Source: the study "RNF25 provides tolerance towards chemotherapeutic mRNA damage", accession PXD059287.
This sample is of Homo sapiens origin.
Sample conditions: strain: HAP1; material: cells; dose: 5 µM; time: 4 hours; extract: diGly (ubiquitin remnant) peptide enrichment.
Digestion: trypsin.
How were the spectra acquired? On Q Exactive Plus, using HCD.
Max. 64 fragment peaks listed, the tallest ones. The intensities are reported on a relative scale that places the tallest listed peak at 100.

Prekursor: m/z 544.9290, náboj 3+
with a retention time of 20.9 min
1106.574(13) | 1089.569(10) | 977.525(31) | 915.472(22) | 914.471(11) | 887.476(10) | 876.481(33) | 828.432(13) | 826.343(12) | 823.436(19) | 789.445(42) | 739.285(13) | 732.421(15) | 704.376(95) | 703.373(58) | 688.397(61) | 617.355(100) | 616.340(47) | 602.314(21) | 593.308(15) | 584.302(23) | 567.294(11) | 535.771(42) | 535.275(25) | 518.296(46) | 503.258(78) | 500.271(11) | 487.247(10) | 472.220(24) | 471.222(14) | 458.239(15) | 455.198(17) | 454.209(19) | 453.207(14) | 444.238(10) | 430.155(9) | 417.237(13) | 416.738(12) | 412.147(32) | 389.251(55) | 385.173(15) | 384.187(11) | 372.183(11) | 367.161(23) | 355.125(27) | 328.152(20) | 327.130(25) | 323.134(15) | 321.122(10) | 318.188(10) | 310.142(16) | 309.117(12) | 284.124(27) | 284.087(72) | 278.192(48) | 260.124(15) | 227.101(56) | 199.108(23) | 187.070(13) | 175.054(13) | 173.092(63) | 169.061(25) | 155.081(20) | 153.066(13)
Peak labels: 617.355 y4, 284.087 b3-18, 688.397 y5, 389.251 y2, 518.296 y3, 789.445 y6, 876.481 y7, 412.147 b5-18, 977.525 y8, 284.124 int GPE, 355.125 b4-18, 169.061 b2-18, 602.314 y10^2+, 328.152 int PET, 310.142 int PET-18, 593.308 y10-18^2+, 260.124 int STA, 385.173 int GPET, 187.070 b2, 739.285 b8-18, 1106.574 y9, 430.155 b5
Sequences that fit:
- EGDAGPETSTAVEK[+114.0429]K	99%
PTMs: a diglycine remnant of ubiquitin on K14
Elemental formula: C66H109N19O29
Calculated mass: 1631.7639 Da
Error: +0.8 ppm
Matched intensity: 41%
Backbone bonds with an ion: 10 of 14
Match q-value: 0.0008
Protein: Transmembrane protein 128 (TMEM128, Q5BJH2)
Residues: 27-41
Taxon: Homo sapiens